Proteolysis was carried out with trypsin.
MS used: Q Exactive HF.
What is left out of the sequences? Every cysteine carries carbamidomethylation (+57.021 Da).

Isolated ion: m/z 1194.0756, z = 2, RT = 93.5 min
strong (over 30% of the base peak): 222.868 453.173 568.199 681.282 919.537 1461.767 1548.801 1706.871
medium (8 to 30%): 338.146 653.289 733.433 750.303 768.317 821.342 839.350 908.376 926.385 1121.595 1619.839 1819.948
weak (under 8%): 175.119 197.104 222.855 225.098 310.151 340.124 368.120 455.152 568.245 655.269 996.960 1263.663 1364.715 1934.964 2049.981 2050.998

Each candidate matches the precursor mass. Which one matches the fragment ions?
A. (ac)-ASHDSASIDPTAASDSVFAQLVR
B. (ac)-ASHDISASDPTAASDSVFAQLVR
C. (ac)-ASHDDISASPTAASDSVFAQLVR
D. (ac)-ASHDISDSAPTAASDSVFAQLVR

The answer is (ac)-ASHDDISASPTAASDSVFAQLVR, option C.

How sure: 0.99
Interpreted peaks: b(5) at 568.20, y(14) at 1461.77, y(17) at 1706.87, y(15) at 1548.80, b(6) at 681.28, y(8) at 919.54, b(4) at 453.17, y(16) at 1619.84, b(7)-H2O at 750.30, a(6) at 653.29, b(7) at 768.32, b(8)-H2O at 821.34, b(9) at 926.39, b(9)-H2O at 908.38, y(6) at 733.43, b(8) at 839.35, y(10) at 1121.60, y(18) at 1819.95, b(3) at 338.15, SH internal at 225.10, a(3) at 310.15, HDD internal at 368.12, y(13) at 1364.72, y(12) at 1263.66, y(19) at 1934.96, SHDD internal at 455.15, y(1) at 175.12, SHD internal at 340.12, SH-CO internal at 197.10